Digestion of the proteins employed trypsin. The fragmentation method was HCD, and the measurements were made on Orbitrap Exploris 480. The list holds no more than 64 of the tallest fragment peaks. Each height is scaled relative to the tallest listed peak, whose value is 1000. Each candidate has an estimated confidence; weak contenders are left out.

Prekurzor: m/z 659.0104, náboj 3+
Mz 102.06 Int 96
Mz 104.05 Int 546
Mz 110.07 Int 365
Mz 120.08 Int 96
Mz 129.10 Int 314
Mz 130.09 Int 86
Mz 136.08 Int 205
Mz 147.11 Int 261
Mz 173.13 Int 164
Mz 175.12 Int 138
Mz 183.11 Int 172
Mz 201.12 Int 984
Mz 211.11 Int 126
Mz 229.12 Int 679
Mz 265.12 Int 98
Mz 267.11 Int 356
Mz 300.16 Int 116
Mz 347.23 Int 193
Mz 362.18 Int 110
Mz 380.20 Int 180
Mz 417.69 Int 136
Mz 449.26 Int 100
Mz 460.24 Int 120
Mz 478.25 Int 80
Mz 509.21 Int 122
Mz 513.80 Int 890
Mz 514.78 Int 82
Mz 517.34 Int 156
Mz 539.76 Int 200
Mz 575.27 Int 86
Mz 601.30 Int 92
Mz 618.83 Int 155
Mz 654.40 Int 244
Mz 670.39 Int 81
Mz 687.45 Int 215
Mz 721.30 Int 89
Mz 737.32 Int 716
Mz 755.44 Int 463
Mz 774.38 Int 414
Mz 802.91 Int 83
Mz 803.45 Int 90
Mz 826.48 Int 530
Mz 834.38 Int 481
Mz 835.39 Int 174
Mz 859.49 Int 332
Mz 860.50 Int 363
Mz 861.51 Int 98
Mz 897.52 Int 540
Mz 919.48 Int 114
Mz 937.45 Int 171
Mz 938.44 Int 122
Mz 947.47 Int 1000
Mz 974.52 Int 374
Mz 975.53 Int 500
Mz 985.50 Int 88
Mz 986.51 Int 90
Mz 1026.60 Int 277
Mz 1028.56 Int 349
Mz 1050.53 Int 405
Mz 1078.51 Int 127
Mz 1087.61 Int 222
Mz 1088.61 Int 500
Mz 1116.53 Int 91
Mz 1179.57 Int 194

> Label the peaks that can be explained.
147.11 y1 +K, 654.40 y6, 755.44 y7 +T, 826.48 y8 +A, 897.52 y9 +A, 449.26 y9^2+, 1028.56 y10 +M, 514.78 y10^2+, 802.91 y16^2+, 229.12 b2 +DI, 300.16 b3 +A, 737.32 b8, 834.38 b9 +P, 417.69 b9^2+, 947.47 b10 +L, 1078.51 b11 +M, 539.76 b11^2+, 575.27 b12^2+ +A, 129.10 y1-H2O, 130.09 y1-NH3, 211.11 b2-H2O, 201.12 a2, 104.05 imm(M), 110.07 imm(H)

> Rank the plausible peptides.
DIAAHGGDPLMAATGHSLIK (98%)

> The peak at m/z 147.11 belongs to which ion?
m/z 147.11, ion y1, the last residue (K), charge 1+.

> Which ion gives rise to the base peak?
The peak at m/z 947.47 is assigned to b10, which represents the first 10 residues (DIAAHGGDPL), charge 1+.

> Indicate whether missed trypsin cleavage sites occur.
No, none.

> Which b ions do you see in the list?
b2, b3, b8, b9, b10, b11 and b12.